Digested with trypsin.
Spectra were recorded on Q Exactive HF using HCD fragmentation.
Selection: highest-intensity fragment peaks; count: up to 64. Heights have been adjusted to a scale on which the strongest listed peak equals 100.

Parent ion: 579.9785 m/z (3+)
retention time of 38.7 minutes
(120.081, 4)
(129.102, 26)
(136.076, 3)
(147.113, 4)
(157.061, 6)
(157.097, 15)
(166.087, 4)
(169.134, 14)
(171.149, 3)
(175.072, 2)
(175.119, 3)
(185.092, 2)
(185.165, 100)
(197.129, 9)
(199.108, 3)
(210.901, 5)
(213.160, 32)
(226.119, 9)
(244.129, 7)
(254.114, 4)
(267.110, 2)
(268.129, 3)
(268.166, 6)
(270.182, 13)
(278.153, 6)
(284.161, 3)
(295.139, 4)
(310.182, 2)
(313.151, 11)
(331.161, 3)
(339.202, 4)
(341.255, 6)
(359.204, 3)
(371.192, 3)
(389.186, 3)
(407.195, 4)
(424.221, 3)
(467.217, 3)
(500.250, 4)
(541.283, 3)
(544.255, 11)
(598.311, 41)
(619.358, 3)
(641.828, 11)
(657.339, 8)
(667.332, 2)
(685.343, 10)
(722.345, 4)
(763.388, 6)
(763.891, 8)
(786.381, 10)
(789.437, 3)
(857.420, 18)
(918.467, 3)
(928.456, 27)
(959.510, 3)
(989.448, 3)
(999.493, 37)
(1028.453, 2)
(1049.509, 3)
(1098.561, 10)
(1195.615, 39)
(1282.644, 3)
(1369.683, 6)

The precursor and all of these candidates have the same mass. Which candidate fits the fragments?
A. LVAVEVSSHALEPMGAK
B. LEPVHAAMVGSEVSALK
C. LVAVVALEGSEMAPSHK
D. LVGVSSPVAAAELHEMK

D fits best.

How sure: almost certain
Fragment assignments:
185.165: a2
598.311: y11²⁺
1195.615: y11
999.493: y9
213.160: b2
928.456: y8
129.102: y1-H2O
857.420: y7
157.097: internal VG
169.134: internal PV-CO
270.182: b3
544.255: y4
641.828: y12²⁺
685.343: y13²⁺
1098.561: y10
786.381: y6
197.129: internal PV
226.119: internal GVS-H2O
763.891: y15²⁺ iso1
657.339: y5
244.129: internal GVS
763.388: y15²⁺
278.153: y2
268.166: internal PVA
1369.683: y13
157.061: internal SS-H2O
147.113: y1
339.202: internal PVAA
407.195: y3
500.250: y9²⁺
371.192: internal VSSP
284.161: internal SPV
1282.644: y12
331.161: internal GVSS
389.186: y3-H2O
185.092: internal SP
267.110: internal HE
175.072: internal SS